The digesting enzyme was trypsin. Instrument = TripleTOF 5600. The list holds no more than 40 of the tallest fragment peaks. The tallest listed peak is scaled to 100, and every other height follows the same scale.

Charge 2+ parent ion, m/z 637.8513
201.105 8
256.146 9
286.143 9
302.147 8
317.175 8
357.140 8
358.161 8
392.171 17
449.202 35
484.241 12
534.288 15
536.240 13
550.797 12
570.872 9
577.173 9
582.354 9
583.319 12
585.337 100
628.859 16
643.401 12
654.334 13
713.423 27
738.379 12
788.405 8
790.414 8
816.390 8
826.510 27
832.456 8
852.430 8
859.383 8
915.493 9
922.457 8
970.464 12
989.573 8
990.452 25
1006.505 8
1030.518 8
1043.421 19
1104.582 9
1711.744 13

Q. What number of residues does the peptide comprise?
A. A total of 11 residues.

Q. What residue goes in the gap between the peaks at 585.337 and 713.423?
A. The difference is 128.086, which corresponds to lysine (K), residue mass 128.095.

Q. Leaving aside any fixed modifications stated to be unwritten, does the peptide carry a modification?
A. Modifications to report: none.

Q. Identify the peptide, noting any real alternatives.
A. LGDYLKPLAER
Certainty: firm

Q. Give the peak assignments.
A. 585.337 [y5+] | 713.423 [y6+] | 826.510 [y7+] | 989.573 [y8+] | 1104.582 [y9+] | 286.143 [b3+] | 449.202 [b4+] | 550.797 [b10++] | 358.161 [y3-NH3+] | 628.859 [precursor-H2O++]

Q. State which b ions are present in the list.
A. b3, b4 and b10.

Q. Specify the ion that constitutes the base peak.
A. What appears at m/z 585.337 is y5+, namely the last 5 residues (PLAER), charge 1+.

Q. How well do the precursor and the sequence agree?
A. The calculated m/z equals 637.8588; accordingly, the error equals -11.7 ppm.

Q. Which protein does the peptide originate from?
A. Glycerol dehydrogenase (gldA_1, A0A377ZSK0), residues 21 to 31; number of other genes with the same peptide: 6.